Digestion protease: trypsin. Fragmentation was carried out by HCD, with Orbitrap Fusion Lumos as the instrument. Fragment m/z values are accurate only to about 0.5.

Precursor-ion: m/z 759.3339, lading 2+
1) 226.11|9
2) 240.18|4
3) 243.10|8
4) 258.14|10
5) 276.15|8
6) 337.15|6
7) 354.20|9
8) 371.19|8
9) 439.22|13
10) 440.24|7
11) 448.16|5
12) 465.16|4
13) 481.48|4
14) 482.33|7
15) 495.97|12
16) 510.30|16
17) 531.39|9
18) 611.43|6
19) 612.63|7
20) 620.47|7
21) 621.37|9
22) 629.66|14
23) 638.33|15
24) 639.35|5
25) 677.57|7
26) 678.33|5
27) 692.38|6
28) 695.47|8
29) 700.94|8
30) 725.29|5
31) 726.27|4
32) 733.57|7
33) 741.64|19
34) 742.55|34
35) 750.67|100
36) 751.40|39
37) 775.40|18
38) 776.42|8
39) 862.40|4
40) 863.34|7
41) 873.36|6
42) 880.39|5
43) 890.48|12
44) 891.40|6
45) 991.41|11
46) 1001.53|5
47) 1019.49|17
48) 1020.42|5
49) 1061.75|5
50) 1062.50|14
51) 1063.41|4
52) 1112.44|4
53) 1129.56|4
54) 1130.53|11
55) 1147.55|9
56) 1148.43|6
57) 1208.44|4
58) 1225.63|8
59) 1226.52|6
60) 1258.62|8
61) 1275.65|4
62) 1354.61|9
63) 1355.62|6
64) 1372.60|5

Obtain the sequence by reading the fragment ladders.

With a charge of 2+, the precursor at m/z 759.3339 amounts to 1516.653 Da as a neutral molecule.

y ions, from the C-terminus, starting at water plus a proton (19.018):
y2 276.15: +257.13 = perhaps A + W, or E + K/Q, or R + T (order unknown)
y3 439.22: +163.07 = Y
y4 510.30: +71.08 = A
y5 638.33: +128.03 = K/Q
y6 775.40: +137.07 = H
y7 890.48: +115.08 = D
y8 1019.49: +129.01 = E
y9 1147.55: +128.06 = K/Q
y10 1275.65: +128.10 = K/Q
Last y ion to whole peptide (MH+): 242.01 = perhaps E + L/I, or K/Q + N (order unknown)

b series (read from the N-terminus; start 1.007, a proton):
b2 243.10: +242.09 = perhaps E + L/I, or K/Q + N (order unknown)
b3 371.19: +128.09 = K/Q
b? 880.39: +509.20 = a gap (residues unknown)

Result: <gap 242.09>(K/Q)(K/Q)EDH(K/Q)AY<gap 257.13>, incomplete where a mass is shown.

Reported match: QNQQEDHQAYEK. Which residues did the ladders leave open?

QN weighs 242.102, for the gap of 242.09.
EK weighs 257.138, for the gap of 257.13.
Calculated mass 1516.654 Da; observed 1516.653 Da.

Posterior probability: 0.99
Matched peaks: y2 (276.15), y3 (439.22), y4 (510.30), y5 (638.33), y6 (775.40), y7 (890.48), y8 (1019.49), y9 (1147.55), y10 (1275.65), y11^2+ (695.47), b2 (243.10), b3 (371.19), b7 (880.39), y2-18 (258.14), y5-17 (621.37), y7-17 (873.36), y8-18 (1001.53), y9-18 (1129.56), y9-17 (1130.53), y10-17 (1258.62), y11-17 (1372.60), b2-17 (226.11), b3-17 (354.20), b4-17 (482.33), b6-18 (725.29), b7-18 (862.40), b7-17 (863.34), b8-17 (991.41), b9-17 (1062.50), b11-17 (1354.61), precursor-18^2+ (750.67), y5 13C (639.35), y6 13C (776.42), y7 13C (891.40), y8 13C (1020.42), b9-17 13C (1063.41), y9 13C (1148.43), b11-17 13C (1355.62)